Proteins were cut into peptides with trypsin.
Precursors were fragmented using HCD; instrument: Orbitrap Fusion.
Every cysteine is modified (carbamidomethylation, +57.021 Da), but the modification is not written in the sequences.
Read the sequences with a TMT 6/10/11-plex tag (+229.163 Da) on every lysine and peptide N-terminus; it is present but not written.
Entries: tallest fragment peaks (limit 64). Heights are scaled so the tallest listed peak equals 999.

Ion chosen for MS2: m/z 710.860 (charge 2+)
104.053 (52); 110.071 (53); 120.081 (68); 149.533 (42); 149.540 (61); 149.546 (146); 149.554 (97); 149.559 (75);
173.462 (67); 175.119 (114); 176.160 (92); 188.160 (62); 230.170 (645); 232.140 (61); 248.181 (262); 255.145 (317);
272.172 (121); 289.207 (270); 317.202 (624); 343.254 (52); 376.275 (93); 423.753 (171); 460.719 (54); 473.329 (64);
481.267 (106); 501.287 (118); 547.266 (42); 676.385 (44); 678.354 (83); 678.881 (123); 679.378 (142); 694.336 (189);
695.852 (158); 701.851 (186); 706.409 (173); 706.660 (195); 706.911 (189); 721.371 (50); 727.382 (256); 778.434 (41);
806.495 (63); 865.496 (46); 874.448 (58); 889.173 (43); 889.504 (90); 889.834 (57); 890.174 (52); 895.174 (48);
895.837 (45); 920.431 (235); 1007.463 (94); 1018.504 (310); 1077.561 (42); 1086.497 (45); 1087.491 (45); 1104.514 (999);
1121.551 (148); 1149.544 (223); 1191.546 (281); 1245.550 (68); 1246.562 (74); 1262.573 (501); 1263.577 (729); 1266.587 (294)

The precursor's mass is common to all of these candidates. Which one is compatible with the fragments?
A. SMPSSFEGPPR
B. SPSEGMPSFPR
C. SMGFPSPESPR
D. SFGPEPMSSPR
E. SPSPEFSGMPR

Choice E, SPSPEFSGMPR.

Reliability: very strong, 99%
Labelled peaks:
1104.514: y10+
230.170: tag ion
317.202: b1+
255.145: y2-NH3+
1018.504: b8+
289.207: a1+
727.382: b5+
920.431: y8+
1149.544: b9+
694.336: y6+
701.851: p-H2O++
1121.551: a9+
272.172: y2+
501.287: b3+
175.119: y1+
1007.463: y9+
120.081: imm(F)
874.448: b6+
460.719: y8++
104.053: imm(M)
1086.497: y10-H2O+
1087.491: y10-NH3+
547.266: y5+